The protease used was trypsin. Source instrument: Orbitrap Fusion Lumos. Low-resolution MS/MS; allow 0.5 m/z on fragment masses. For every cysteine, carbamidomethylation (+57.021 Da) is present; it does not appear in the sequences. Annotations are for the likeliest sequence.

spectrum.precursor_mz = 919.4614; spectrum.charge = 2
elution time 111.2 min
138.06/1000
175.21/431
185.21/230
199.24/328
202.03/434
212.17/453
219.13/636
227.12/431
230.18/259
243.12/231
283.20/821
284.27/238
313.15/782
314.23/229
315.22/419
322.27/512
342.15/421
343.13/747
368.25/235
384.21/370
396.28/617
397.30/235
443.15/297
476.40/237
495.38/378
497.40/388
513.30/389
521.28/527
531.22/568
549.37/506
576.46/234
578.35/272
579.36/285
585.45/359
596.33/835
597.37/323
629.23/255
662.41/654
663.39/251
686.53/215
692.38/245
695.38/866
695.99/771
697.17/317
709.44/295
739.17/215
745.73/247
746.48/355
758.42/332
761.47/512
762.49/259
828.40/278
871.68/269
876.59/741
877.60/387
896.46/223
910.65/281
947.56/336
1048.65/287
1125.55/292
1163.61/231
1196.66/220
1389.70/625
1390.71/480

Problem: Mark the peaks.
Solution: y1 175.21, y2 322.27, y4 521.28, y7 896.46, y9 1125.55, y10 1196.66, b3 230.18, b4 343.13, b6 513.30, b3-H2O 212.17, b6-H2O 495.38, b8-H2O 695.38, a3 202.03, a4 315.22, precursor-H2O 2+ 910.65

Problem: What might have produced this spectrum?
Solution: DGGIIGEATQDFIAQFR 0.90

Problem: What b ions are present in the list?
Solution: b3, b4 and b6.

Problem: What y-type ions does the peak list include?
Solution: y1, y2, y4, y7, y9 and y10.

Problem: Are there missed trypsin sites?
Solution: The peptide contains none.